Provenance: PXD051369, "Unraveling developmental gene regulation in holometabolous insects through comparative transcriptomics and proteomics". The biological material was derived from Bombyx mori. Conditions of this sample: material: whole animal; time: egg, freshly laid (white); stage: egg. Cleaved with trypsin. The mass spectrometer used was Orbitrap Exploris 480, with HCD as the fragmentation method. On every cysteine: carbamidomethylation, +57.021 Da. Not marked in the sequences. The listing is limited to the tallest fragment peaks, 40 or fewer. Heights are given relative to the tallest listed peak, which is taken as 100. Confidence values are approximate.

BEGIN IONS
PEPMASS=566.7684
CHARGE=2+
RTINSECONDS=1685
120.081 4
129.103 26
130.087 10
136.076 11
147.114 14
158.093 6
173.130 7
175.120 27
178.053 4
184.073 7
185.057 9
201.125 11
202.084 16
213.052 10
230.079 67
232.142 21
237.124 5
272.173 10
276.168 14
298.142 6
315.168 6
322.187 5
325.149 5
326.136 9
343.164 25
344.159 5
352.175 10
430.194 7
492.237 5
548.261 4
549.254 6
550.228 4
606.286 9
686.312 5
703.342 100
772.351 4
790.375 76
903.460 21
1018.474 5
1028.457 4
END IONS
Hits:
#1 NDLSPNSETR (confidence 0.99)
Chemical formula: C44H73N15O20; Intensity explained: 72%; Backbone bonds with an ion: 6 of 9; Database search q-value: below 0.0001
What each peak is:
703.342,y6
790.375,y7
230.079,b2
175.120,y1
343.164,b3
903.460,y8
202.084,a2
276.168,y2
201.125,int(LS)
352.175,y6++
213.052,b2-NH3
326.136,b3-NH3
606.286,y5
173.130,int(LS-CO)
430.194,b4
158.093,y1-NH3
315.168,a3
686.312,y6-NH3
325.149,b3-H2O